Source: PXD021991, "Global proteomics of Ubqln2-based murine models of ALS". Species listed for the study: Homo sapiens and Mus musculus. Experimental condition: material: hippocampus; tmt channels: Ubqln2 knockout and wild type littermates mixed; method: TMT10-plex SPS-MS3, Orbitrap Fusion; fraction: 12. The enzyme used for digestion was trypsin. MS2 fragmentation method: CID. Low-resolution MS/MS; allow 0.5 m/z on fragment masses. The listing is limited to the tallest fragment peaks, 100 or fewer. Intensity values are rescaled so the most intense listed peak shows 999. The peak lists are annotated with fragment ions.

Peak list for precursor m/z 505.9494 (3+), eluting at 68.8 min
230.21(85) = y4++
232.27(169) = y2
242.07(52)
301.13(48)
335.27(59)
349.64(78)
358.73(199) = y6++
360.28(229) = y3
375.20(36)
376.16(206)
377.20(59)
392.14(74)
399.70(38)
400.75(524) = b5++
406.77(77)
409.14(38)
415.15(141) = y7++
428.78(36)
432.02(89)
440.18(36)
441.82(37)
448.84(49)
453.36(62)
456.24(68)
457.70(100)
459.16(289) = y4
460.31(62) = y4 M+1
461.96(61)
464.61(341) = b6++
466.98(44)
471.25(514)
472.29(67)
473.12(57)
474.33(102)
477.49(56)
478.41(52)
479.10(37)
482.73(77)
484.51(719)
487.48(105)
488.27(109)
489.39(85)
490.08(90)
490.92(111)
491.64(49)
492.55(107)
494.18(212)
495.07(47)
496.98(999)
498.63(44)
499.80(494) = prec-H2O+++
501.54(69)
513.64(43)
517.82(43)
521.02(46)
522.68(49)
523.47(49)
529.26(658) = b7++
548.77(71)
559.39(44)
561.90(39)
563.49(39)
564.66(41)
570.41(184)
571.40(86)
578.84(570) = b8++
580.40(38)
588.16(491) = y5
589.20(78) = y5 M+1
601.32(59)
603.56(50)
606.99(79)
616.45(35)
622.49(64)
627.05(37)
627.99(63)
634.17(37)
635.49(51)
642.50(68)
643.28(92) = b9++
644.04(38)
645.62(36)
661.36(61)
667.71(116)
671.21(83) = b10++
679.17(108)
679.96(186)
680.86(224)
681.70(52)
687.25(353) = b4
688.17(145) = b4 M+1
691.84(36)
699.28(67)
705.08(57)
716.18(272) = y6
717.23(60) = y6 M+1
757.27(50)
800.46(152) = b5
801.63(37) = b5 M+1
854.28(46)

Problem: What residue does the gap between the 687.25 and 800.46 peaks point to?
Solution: The spacing comes out at 113.21. That corresponds to leucine or isoleucine (L/I), residue mass 113.08.

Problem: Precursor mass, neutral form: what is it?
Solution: By the relation M = (m/z − 1.00728) × 3, M is 1514.826 Da.

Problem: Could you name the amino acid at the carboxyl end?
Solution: Arginine, i.e. R.

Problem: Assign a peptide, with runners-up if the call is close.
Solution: (tmt)-LESQLQEVQGR (prob. 99%)

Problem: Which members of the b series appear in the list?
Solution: b4, b5, b6, b7, b8, b9 and b10.

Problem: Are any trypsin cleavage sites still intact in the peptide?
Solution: There are none.